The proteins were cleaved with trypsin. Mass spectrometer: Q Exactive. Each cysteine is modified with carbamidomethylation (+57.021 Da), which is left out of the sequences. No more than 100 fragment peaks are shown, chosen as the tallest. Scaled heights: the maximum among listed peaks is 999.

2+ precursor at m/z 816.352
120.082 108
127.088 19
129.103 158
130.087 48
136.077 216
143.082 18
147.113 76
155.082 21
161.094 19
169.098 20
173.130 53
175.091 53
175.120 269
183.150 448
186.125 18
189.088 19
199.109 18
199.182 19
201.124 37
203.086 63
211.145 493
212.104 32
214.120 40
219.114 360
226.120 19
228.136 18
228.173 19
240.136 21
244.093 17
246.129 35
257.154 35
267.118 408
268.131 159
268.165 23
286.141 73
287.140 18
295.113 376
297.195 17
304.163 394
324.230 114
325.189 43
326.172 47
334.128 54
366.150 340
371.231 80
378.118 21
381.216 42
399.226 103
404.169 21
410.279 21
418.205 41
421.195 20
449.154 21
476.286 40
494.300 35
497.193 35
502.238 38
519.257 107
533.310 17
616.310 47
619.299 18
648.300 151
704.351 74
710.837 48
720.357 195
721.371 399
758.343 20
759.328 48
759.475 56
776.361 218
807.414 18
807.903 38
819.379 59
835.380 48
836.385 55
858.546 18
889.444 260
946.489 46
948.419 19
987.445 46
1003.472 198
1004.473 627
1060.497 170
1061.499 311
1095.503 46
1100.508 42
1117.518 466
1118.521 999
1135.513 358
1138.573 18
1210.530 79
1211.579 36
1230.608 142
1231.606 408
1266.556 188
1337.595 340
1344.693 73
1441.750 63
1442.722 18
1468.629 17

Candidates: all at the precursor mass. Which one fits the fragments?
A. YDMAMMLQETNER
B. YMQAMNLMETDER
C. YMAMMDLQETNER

C, sequence YMAMMDLQETNER.

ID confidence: confident
Peak annotations:
136.08 → immonium Y
175.12 → y1
267.12 → a2
287.14 → y2-NH3
295.11 → b2
304.16 → y2
334.13 → internal MAM
366.15 → b3
378.12 → internal MMD
418.21 → y3
449.15 → internal AMMD
497.19 → b4
519.26 → y4
648.30 → y5
758.34 → y6-H2O
759.33 → y6-NH3
776.36 → y6
889.44 → y7
987.45 → y8-NH3
1004.47 → y8
1135.51 → y9
1266.56 → y10
1337.60 → y11
1468.63 → y12